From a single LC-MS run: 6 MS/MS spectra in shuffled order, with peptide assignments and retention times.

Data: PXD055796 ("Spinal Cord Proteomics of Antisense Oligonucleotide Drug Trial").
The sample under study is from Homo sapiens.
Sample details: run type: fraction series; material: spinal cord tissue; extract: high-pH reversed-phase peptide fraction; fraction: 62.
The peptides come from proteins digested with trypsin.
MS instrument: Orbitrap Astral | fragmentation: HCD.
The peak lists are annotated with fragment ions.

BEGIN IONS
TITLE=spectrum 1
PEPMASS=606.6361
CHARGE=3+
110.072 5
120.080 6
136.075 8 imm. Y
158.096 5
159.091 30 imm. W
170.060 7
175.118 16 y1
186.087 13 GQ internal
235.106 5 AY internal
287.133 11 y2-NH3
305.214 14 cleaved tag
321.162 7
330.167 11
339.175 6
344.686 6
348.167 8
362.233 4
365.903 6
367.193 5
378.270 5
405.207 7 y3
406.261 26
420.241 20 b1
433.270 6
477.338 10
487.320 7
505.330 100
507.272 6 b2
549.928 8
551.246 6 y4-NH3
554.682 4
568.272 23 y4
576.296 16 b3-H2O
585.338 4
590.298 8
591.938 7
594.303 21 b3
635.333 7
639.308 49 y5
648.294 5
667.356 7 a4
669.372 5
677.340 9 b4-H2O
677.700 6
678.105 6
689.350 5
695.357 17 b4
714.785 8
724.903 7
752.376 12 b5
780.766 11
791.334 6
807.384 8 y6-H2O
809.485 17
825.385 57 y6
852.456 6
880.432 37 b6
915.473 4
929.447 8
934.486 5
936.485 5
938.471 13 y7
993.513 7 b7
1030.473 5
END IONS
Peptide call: (+304.21)-DSSTGQLWAYTER (very high, 99%)
Eluted at 6.1 min

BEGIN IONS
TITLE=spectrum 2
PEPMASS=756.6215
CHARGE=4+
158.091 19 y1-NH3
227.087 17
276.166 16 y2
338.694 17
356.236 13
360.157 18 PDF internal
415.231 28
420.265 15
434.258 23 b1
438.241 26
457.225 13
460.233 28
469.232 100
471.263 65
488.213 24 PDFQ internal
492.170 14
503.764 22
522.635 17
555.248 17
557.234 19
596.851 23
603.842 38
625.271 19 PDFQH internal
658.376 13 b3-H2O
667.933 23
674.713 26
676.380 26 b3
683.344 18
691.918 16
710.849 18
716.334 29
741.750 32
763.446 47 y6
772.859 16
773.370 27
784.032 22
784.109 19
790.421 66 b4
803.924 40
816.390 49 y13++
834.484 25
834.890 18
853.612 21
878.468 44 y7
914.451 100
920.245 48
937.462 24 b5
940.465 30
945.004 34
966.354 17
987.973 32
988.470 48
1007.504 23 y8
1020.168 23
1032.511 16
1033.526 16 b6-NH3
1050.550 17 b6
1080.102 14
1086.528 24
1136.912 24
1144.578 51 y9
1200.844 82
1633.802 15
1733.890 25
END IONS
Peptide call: (+304.21)-EIENM(+15.99)ILNDPDFQHEDLNFLTR (very high, 99%)
Eluted at 12.8 min

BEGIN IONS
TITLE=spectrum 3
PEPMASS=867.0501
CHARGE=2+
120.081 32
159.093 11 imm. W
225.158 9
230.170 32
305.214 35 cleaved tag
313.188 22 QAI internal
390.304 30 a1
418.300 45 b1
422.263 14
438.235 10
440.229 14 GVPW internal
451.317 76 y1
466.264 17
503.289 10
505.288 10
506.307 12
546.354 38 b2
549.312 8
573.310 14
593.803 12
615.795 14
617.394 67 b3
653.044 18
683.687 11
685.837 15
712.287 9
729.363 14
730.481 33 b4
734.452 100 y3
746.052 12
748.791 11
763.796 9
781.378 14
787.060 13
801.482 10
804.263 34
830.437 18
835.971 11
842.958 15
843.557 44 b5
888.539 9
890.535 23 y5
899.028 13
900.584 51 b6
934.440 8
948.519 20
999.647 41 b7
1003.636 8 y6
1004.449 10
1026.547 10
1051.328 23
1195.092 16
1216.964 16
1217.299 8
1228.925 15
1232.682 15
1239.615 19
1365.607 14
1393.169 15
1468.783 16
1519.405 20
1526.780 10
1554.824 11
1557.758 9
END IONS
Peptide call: (+304.21)-LQAILGVPWK(+304.21) (very high, 99%)
Eluted at 14.2 min

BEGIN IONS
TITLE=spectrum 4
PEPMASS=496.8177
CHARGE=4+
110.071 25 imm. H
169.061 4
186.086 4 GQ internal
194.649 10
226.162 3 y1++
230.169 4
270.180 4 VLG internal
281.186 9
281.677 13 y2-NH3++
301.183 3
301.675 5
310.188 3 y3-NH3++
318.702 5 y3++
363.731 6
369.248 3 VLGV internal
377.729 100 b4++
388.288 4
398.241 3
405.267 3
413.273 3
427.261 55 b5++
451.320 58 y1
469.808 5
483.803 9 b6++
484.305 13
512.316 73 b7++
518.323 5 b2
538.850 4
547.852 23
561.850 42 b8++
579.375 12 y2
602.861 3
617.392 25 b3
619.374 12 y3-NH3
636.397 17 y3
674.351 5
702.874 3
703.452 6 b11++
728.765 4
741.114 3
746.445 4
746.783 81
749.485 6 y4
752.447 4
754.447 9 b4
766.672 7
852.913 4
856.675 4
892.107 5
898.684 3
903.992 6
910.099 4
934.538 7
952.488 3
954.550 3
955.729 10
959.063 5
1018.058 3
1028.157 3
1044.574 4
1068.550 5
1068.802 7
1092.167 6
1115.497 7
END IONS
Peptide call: (+304.21)-VNVHVLGVLLGQK(+304.21) (very high, 99%)
Eluted at 12.1 min

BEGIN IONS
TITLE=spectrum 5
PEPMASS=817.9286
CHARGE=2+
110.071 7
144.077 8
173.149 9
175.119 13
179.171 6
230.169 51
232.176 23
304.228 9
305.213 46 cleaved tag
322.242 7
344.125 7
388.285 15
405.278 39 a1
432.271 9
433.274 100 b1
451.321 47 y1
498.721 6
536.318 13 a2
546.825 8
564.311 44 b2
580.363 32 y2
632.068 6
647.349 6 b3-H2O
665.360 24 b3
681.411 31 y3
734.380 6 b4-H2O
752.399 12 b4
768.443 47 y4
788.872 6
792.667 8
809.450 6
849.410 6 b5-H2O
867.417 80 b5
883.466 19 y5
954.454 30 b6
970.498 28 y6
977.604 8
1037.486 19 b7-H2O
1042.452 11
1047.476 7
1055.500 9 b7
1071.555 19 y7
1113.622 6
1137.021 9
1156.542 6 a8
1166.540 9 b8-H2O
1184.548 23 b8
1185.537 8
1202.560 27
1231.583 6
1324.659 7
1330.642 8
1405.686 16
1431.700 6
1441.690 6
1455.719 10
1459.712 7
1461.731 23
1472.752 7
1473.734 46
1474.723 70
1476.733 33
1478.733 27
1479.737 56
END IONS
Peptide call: (+304.21)-QMTSDSTEK(+304.21) (very high, 99%)
Eluted at 1.8 min

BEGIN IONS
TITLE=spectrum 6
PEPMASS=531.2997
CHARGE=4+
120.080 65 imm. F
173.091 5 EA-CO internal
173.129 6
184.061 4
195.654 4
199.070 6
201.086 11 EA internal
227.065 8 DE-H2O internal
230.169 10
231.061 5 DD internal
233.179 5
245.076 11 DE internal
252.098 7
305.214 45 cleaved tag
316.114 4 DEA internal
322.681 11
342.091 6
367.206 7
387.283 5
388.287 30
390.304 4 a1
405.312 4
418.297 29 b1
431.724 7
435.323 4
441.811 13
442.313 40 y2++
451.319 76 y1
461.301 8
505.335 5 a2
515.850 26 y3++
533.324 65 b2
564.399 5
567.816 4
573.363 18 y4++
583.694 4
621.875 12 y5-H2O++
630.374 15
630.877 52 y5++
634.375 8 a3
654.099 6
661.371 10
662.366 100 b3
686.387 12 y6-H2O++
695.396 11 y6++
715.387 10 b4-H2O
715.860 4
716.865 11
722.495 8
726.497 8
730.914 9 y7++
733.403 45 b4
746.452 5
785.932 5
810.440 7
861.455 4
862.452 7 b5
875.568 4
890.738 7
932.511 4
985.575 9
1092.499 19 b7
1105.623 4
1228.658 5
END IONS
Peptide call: (+304.21)-LDEAEDDFK(+304.21)K(+304.21) (very high, 99%)
Eluted at 6.1 min